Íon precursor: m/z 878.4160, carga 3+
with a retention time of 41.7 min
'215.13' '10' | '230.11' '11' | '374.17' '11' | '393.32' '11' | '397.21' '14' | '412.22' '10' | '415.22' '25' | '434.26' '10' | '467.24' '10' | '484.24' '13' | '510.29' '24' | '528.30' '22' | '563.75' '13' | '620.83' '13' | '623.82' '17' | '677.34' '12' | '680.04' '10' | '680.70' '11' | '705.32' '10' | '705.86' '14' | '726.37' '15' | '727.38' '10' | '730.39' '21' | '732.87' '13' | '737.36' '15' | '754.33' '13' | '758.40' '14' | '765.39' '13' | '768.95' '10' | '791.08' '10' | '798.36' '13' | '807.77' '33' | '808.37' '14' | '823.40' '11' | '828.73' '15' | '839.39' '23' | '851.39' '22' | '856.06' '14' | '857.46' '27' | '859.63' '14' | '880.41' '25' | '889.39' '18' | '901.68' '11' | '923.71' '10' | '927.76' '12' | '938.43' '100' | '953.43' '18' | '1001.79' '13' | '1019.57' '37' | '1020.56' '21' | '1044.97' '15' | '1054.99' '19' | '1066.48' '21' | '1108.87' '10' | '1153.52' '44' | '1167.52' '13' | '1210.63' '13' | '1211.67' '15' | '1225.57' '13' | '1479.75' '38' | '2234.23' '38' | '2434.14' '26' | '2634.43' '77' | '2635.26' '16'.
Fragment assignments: 434.26 [y4] | 677.34 [y7] | 851.39 [y8] | 938.43 [y9] | 1066.48 [y10] | 1153.52 [y11] | 1167.52 [y21++] | 415.22 [b4] | 528.30 [b5] | 758.40 [b7] | 857.46 [b8] | 1044.97 [y19-NH3++] | 397.21 [b4-H2O] | 510.29 [b5-H2O] | 730.39 [a7] | 374.17 [ASQS internal]
Proposed peptides:
  SIVDITEVFNQYASQSC[+71.0371]DGASLSK (prob. 0.40)
  none of these (prob. 0.60)

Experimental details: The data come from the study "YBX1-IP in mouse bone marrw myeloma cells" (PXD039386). Sample origin: Mus musculus. Experimental condition: material: bone marrow myeloma cells; treatment: immunoprecipitation with anti-YBX1 antibody; extract: YBX1 immunoprecipitate, in-gel trypsin digest. Protease for the digest: trypsin. MS/MS on Q Exactive HF, fragmentation by CID.